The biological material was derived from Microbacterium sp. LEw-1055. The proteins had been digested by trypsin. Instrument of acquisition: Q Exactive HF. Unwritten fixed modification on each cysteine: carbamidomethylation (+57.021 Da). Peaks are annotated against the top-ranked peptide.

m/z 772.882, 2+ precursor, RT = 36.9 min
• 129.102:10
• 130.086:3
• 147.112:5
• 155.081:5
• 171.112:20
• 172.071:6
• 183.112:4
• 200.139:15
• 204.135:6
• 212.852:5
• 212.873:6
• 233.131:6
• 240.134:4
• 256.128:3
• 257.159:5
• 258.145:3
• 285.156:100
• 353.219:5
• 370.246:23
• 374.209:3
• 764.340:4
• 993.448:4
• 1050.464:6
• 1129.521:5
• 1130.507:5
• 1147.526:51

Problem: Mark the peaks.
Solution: 285.156 is b3+, 1147.526 is y12+, 171.112 is b2+, 129.102 is y1-H2O+, 172.071 is GN internal, 204.135 is y2+, 1050.464 is y11+, 147.112 is y1+, 155.081 is PG internal, 257.159 is a3+, 993.448 is y10+, 764.340 is y7+, 256.128 is PGT internal, 130.086 is y1-NH3+

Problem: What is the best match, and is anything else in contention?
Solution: LGNLPGTGATNSEEGK (prob. 0.99)

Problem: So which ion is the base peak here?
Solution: m/z 285.156 is identified as b3+, representing the first 3 residues (LGN), charge 1+.

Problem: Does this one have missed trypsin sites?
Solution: Missed cleavages: none.

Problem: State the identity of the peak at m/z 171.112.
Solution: The signal at m/z 171.112 corresponds to b2+, namely the first 2 residues (LG), charge 1+.

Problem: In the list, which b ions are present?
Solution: b2 and b3.